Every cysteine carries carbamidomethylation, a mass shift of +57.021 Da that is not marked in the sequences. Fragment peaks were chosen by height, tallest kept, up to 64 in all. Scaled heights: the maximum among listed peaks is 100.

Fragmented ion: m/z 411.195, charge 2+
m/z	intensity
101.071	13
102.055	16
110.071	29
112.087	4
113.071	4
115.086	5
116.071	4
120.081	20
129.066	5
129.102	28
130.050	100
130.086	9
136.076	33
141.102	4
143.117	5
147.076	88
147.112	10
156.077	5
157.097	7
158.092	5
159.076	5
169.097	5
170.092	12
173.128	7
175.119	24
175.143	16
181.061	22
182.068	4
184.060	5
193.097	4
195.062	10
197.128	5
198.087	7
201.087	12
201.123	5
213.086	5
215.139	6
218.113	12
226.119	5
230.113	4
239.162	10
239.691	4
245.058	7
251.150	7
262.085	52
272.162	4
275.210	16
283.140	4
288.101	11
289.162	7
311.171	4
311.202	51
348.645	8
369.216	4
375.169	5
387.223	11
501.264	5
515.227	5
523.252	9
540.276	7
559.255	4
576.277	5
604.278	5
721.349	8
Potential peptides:
1. NM(ox)ITGAAQ (prob. 98%)
Modified residues: oxidation on M2
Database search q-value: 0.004
Observed mass: 820.375 Da
Order taken from the database: N1-M2, T4-A6
Ions assigned: imm(Q) = 101.07, y1-H2O = 129.07, y1-NH3 = 130.05, y1 = 147.08, b2-CH4SO = 198.09, y2-NH3 = 201.09, y2 = 218.11, TGA internal = 230.11, b2-NH3 = 245.06, b2 = 262.09, ITG internal = 272.16, b3-CH4SO = 311.17, b3 = 375.17, b5-H2O = 515.23, b6-CH4SO = 540.28, a6 = 576.28, b6 = 604.28

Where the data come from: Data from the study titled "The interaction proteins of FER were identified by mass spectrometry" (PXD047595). The biological source of the sample is Arabidopsis thaliana. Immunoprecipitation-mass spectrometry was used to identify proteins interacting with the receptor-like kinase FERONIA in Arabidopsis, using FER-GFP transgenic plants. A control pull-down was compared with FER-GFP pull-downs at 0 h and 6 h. Proteins were subjected to digestion with trypsin. Acquired on Q Exactive Plus with HCD.